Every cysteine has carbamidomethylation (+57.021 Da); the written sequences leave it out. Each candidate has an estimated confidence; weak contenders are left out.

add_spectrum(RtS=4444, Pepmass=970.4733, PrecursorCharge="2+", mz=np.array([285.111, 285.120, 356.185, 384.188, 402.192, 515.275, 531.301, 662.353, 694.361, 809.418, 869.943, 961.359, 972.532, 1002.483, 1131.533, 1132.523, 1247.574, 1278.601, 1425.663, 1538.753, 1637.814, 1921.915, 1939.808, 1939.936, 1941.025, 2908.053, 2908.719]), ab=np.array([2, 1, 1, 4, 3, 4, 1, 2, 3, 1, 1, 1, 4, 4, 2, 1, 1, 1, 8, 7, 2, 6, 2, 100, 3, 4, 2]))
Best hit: SNTVIFFEGNHYWGIR
Confidence: confident, 99%
Not ruled out: nothing close
Precursor mass error: -2.9 ppm; Explained intensity: 84%; Bonds covered: 9 of 15; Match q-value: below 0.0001
Marked peaks:
  531.301 y4
  694.361 y5
  1002.483 y8
  1131.533 y9
  1278.601 y10
  1425.663 y11
  1538.753 y12
  1637.814 y13
  869.943 y14^2+
  402.192 b4
  515.275 b5
  662.353 b6
  809.418 b7
  285.120 b3-H2O
  384.188 b4-H2O
  1939.936 parent

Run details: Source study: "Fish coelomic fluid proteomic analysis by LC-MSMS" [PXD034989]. Digestion: trypsin. The mass spectrometer used for acquisition was timsTOF Pro.